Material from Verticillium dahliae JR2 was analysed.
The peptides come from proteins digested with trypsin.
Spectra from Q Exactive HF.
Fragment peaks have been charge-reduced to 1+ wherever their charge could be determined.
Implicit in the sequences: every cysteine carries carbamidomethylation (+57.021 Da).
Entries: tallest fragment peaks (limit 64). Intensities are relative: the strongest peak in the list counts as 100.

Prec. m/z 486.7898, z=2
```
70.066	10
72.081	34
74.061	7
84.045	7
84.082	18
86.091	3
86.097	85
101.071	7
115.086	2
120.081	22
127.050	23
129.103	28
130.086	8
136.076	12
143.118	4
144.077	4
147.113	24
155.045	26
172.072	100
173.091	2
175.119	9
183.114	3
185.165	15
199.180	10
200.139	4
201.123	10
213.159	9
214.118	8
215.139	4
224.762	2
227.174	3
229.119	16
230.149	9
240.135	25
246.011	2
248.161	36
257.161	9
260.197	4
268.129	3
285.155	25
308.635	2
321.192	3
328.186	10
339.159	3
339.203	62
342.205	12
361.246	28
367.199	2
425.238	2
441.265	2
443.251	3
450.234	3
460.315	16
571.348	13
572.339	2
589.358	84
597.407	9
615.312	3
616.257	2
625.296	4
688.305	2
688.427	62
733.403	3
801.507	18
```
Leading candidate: GNLVEVLTK (very strong, 99%)
PTMs: none | Theoretical neutral mass: 971.5651 Da | Error: -0.1 ppm | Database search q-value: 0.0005 | Taxon: Verticillium dahliae
Fragment ions:
147.113 → y(1)
248.161 → y(2)
361.246 → y(3)
460.315 → y(4)
589.358 → y(5)
688.427 → y(6)
801.507 → y(7)
172.072 → b(2)
285.155 → b(3)
129.103 → y(1)-H2O
130.086 → y(1)-NH3
230.149 → y(2)-H2O
571.348 → y(5)-H2O
155.045 → b(2)-NH3
268.129 → b(3)-NH3
367.199 → b(4)-NH3
144.077 → a(2)
257.161 → a(3)
185.165 → int(LV-CO)
201.123 → int(VE-CO)
213.159 → int(LV)
215.139 → int(LT)
229.119 → int(VE)
328.186 → int(VEV)
342.205 → int(LVE)
443.251 → int(EVLT)
72.081 → immonium V
74.061 → immonium T
84.045 → immonium E-H2O
84.082 → immonium K-NH3
86.097 → immonium L/I